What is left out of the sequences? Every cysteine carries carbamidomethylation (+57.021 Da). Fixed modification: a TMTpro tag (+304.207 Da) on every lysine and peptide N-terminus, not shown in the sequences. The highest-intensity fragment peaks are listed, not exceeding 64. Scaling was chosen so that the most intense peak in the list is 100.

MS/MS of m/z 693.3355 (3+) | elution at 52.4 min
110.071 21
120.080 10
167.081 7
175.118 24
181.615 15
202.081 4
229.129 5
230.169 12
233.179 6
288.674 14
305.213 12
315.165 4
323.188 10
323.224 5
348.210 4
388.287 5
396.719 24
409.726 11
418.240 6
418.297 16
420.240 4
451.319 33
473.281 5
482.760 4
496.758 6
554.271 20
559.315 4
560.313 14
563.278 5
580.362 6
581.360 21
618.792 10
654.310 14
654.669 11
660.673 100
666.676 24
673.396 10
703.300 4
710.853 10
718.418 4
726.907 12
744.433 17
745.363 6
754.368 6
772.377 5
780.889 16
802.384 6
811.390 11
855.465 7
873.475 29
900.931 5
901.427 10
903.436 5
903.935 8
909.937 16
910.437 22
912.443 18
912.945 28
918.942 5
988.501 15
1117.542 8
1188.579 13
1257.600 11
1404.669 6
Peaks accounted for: 120.080 imm(F), 175.118 y1, 202.081 int SN, 229.129 y2-17, 288.674 b2(2+), 305.213 whole tag, 315.165 int LSN, 396.719 b4-98(2+), 420.240 b1, 473.281 y4, 496.758 b6-98(2+), 554.271 b7-98(2+), 559.315 b2-17, 560.313 y5, 618.792 b8-98(2+), 654.310 b9-98(2+), 660.673 parent-98(3+), 673.396 y6, 703.300 b9(2+), 710.853 b10-98(2+), 744.433 y7, 754.368 b11-98(2+), 780.889 y14-98(2+), 811.390 b12-98(2+), 855.465 y8-18, 873.475 y8, 988.501 y9, 1117.542 y10, 1188.579 y11, 1257.600 y12-98, 1404.669 y13-98
Assignment: DRFS[+79.9663]AEDEALSNIAR (very strong)
Elemental formula: C78[13C]7H138N23[15N]2O33P; Mass error: +2.1 ppm; Bonds covered: 11 of 14; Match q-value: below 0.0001; Protein match: Leucine-rich repeat flightless-interacting protein 2 (LRRFIP2, Q9Y608); Species: Homo sapiens; Measured neutral mass: 2076.985 Da; Order not fixed by the main ion series: F3-S4, N12-A14

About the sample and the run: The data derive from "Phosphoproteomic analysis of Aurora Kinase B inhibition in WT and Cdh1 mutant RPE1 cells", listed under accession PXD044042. Sample: Homo sapiens. Recorded for this sample: strain: RPE1; material: cells; tmt mix: wild type and Cdh1 mutant, barasertib and untreated. Peptides were produced with trypsin as the protease. The measurements used Orbitrap Eclipse as the mass spectrometer and HCD for fragmentation.